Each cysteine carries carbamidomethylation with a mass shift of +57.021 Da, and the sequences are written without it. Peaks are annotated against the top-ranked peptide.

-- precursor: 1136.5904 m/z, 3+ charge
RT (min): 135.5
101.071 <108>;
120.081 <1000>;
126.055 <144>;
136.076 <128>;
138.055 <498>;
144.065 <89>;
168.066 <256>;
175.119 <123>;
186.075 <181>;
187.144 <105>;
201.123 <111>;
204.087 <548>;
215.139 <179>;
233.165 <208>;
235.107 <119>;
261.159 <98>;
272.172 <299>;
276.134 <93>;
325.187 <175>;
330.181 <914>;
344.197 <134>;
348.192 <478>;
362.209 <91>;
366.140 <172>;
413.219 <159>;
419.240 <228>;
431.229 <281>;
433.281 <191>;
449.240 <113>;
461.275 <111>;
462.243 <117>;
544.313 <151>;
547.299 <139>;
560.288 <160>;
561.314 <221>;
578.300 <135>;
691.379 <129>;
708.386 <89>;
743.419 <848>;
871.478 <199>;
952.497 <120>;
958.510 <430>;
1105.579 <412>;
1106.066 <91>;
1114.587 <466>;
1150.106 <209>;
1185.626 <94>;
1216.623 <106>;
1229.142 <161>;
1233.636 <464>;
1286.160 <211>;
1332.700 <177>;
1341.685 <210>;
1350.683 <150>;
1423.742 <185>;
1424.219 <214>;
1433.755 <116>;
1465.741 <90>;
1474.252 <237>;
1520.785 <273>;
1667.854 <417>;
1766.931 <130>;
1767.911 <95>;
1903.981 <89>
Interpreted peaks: 175.12 (y1 +R), 272.17 (y2 +P), 419.24 (y3 +F), 547.30 (y4 +Q), 743.42 (y6 +PV), 871.48 (y7 +Q), 958.51 (y8 +S), 1105.58 (y9 +F), 1233.64 (y10 +Q), 1332.70 (y11 +V), 1433.76 (y12 +T), 1520.79 (y13 +S), 1667.85 (y14 +F), 1766.93 (y15 +V), 1903.98 (y16 +H), 952.50 (y16(2+)), 1114.59 (y19(2+) +PVQ), 1150.11 (y20(2+) +A), 1185.63 (y21(2+) +A), 1229.14 (y22(2+) +S), 1286.16 (y23(2+) +N), 1474.25 (y26(2+) +TFQ), 201.12 (b2 +LS), 348.19 (b3 +F), 461.28 (b4 +I), 1106.07 (y19-NH3(2+)), 1341.69 (y24-NH3(2+)), 1465.74 (y26-NH3(2+)), 330.18 (b3-H2O), 544.31 (b5-H2O), 691.38 (b6-H2O), 433.28 (a4), 187.14 (int. IT-CO), 215.14 (int. IT), 233.17 (int. FI-CO), 235.11 (int. SF), 261.16 (int. FI), 276.13 (int. FQ), 325.19 (int. PVQ), 344.20 (int. FIT-H2O), 362.21 (int. FIT), 449.24 (int. SFIT), 462.24 (int. PVQH), 561.31 (int. PVQHV), 708.39 (int. PVQHVF), 101.07 (immonium Q), 120.08 (immonium F)
Ranking:
* LSFITFQNSAAPVQHVFSTVQFSQPVQFPR	99%
Modifications: none
Formula: C159H235N41O43
Theoretical neutral mass: 3406.7462 Da
Explained intensity: 76%
Bonds covered: 23 of 29
Protein: Galectin (Lgals9, G3X9T7)
Protein positions: 141-170
Stretches of unproven order: L1-S2, T5-Q7, P12-Q14, P25-V26

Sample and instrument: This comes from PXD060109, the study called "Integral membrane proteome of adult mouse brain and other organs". Source species: Mus musculus. The sample: genotype: wild type; material: intestine; extract: integral membrane fraction (carbonate-extracted); time: adult. Enzymatic digestion was performed using trypsin.